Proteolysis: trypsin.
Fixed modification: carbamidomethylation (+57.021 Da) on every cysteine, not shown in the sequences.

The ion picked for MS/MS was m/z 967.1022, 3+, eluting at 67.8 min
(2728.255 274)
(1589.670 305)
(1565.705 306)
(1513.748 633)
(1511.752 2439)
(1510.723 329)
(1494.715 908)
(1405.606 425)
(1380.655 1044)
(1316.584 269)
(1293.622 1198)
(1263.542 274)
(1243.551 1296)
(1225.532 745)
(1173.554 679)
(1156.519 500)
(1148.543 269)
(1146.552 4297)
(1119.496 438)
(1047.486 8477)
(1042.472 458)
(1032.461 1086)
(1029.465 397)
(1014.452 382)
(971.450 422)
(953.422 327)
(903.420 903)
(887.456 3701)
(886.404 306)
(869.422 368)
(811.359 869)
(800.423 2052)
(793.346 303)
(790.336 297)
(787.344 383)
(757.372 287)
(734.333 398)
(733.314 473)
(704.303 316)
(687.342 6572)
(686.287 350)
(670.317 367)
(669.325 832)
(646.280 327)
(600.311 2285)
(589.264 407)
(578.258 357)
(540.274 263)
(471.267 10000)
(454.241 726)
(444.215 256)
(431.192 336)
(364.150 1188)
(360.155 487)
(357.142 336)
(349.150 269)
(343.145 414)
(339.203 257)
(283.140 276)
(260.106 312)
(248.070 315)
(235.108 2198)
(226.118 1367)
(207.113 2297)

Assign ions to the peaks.
471.267 is y4, 1047.486 is y9, 687.342 is y6, 1146.552 is y10, 887.456 is y8, 207.113 is a2, 600.311 is y5, 235.108 is b2, 800.423 is y7, 226.118 is int PQ, 1293.622 is y11, 364.150 is b3, 1032.461 is b10, 1380.655 is y12, 903.420 is b9, 669.325 is y6-H2O, 454.241 is y4-NH3, 733.314 is b7, 1119.496 is b11, 589.264 is b5, 1014.452 is b10-H2O, 670.317 is y6-NH3, 646.280 is b6, 248.070 is int CS, 260.106 is int VC, 1589.670 is b17-NH3, 790.336 is b8, 283.140 is int PQG, 1263.542 is b13, 349.150 is int NSF, 1316.584 is b14-H2O, 540.274 is int PQGSGL

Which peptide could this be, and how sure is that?
SFEPQGSGLESGSAANSFVCSLSEPAQR
Confidence in the match: fairly confident
Lower-ranked matches: none found